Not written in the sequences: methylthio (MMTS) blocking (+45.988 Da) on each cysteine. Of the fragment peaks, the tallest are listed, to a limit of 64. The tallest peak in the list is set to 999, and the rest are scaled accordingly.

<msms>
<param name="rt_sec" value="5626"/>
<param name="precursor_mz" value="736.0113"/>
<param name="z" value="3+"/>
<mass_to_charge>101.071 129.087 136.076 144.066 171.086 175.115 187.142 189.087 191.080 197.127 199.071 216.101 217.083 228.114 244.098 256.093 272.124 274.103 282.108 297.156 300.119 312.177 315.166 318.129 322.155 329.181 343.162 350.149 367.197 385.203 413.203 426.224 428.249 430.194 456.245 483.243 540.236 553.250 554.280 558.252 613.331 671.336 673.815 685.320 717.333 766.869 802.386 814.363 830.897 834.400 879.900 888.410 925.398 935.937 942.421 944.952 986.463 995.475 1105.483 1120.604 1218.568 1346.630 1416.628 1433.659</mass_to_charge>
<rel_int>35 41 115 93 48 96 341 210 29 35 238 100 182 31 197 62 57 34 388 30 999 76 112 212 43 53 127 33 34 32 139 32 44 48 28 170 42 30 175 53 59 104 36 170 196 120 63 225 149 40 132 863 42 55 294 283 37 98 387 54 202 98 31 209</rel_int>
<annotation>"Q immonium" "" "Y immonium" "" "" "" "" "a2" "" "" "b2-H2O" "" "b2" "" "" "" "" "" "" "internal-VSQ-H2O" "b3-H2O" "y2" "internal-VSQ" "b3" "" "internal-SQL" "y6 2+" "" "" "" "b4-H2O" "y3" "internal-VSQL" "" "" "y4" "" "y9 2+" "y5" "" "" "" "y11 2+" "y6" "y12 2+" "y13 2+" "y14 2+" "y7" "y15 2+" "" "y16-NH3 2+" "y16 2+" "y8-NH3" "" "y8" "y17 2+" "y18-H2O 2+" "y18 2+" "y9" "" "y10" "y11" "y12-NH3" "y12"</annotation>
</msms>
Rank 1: DTTLN(deam)GAVSQLYQEMAGNHR
Confidence in the match: 99%
Other candidates: none
Molecular formula: C91H144N28O34S | Monoisotopic mass: 2205.0120 Da | Explained intensity: 75% | Backbone bonds with an ion: 17 of 19 | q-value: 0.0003 | Order taken from the database: D1-T2, H19-R20

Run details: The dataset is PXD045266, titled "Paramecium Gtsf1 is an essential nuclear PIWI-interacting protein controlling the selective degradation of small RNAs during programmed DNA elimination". This one is from Paramecium triaurelia. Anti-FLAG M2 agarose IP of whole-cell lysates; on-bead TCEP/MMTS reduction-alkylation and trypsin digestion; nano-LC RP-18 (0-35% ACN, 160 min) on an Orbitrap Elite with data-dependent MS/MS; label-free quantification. The sample: strain: 51; material: whole cells; time: about 1.5 h before onset of autogamy; extract: anti-FLAG immunoprecipitation. The protease used was trypsin. What were the spectra measured on? LTQ Orbitrap Elite.